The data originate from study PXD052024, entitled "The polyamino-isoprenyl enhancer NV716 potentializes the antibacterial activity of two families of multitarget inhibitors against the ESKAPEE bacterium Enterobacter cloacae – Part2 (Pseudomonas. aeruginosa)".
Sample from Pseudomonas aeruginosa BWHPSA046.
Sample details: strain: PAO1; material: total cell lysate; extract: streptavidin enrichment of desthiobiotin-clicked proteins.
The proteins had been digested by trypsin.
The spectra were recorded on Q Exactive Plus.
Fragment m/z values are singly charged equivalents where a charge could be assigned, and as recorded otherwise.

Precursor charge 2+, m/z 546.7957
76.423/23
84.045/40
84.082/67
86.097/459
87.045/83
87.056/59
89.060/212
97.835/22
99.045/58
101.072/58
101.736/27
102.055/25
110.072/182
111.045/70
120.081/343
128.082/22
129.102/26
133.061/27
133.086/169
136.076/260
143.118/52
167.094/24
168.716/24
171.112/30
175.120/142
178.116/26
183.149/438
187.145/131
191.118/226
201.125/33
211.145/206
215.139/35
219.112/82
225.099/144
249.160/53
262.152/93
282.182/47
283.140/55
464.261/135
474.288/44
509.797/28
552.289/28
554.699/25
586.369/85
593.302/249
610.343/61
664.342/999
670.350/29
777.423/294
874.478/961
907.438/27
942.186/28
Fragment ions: [(175.120, "y1"), (464.261, "y4"), (593.302, "y5"), (664.342, "y6"), (777.423, "y7"), (874.478, "y8"), (219.112, "b2"), (191.118, "a2"), (183.149, "PL-CO internal"), (211.145, "PL internal"), (282.182, "APL internal"), (84.045, "immonium E-H2O"), (86.097, "immonium L/I"), (102.055, "immonium E"), (120.081, "immonium F")]
Peptide candidates: {"FAPLAEAFAR": "firm"}
Modifications: none; Elemental formula: C52H77N13O13; Calculated mass: 1091.5764 Da; Error: +0.4 ppm; Share of listed intensity explained: 66%; Bond coverage: 6 of 9; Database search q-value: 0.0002; Measured neutral mass: 1091.577 Da; Residues the ladder does not order: F1-A2, A7-A9